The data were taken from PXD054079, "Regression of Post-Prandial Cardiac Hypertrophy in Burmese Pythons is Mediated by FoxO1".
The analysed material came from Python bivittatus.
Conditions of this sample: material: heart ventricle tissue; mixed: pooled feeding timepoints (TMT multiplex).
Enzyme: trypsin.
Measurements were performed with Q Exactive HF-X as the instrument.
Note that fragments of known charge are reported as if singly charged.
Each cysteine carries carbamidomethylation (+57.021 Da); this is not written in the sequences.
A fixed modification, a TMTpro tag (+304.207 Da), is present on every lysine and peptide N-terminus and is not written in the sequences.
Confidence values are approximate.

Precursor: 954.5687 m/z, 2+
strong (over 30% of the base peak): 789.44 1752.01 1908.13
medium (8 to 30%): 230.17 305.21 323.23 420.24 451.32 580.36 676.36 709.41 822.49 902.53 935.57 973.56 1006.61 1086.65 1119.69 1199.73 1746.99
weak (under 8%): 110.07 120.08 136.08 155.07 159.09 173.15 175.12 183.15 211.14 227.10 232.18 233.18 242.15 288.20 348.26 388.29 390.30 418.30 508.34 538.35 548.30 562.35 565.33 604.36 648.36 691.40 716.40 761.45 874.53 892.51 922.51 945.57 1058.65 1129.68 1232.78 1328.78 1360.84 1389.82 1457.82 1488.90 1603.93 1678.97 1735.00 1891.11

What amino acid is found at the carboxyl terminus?
K (lysine).

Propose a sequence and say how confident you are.
DQQIIALLEEK
Confidence in the match: 99%

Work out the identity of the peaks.
y1 +K 451.32, y2 +E 580.36, y3 +E 709.41, y4 +L 822.49, y5 +L 935.57, y6 +A 1006.61, y7 +I 1119.69, y8 +I 1232.78, y9 +Q 1360.84, y10 +Q 1488.90, b1 +D 420.24, b2 +Q 548.30, b3 +Q 676.36, b4 +I 789.44, b5 +I 902.53, b6 +A 973.56, b7 +L 1086.65, b8 +L 1199.73, b9 +E 1328.78, b10 +E 1457.82, y2-H2O 562.35, y3-H2O 691.40, a3 648.36, a4 761.45, a5 874.53, a7 1058.65, prec-H2O^2 945.57, prec 1908.13, internal QI 242.15, tag ion 305.21

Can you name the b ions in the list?
b1, b2, b3, b4, b5, b6, b7, b8, b9 and b10.

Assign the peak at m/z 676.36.
m/z 676.36: b3, the first 3 residues (DQQ), charge 1+.

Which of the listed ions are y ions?
y1, y2, y3, y4, y5, y6, y7, y8, y9 and y10.

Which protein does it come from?
A-kinase anchor protein 13 isoform X1 (AKAP13, A0A9F5IUF1), residues 2281 to 2291.